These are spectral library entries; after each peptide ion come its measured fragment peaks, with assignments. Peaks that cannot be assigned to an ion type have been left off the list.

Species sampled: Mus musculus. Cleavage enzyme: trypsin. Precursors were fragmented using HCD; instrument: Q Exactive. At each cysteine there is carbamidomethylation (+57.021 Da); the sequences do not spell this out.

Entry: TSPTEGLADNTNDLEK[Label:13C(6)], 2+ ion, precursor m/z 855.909
153.133	10	y1
161.092	9	a2
171.113	26	GL internal
181.097	21	PT-H2O internal
199.107	42	PT internal
264.164	11	y2-H2O
268.128	9	b3-H2O
282.176	20	y2
300.155	8	EGL internal
310.139	33	PTE-H2O internal
328.151	33	PTE internal
385.171	26	PTEG internal
624.330	10	y5
725.370	7	y6
752.857	9	y14-H2O++
753.358	10	y14-NH3++
761.866	96	y14++
839.410	36	y7
954.440	59	y8
1025.484	100	y9
1138.564	30	y10
1195.589	84	y11
1324.633	40	y12
1425.676	28	y13
1522.712	19	y14
Confidence in the match: very strong, 99%

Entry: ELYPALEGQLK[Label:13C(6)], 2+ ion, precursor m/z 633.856
136.075	100	imm. Y
169.096	16	PA internal
186.087	10	GQ internal
215.138	63	a2
225.124	14	b2-H2O
243.133	58	b2
431.259	58	y8++
451.295	11	y4
693.421	21	y6
861.511	77	y8
Confidence in the match: very strong, 99%

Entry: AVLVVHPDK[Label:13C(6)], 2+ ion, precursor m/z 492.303
70.066	25	imm. P
72.081	38	imm. V
86.097	100	imm. L/I
110.071	22	imm. H
143.118	52	a2
153.133	4	y1
171.113	35	b2
185.165	14	VL-CO internal
213.160	7	VL internal
284.198	9	b3
336.203	8	VVH internal
365.214	24	y3
449.287	12	LVVH internal
484.260	8	y4-H2O
502.273	7	y4
601.339	15	y5
700.406	14	y6
813.499	19	y7
Confidence in the match: very strong, 99%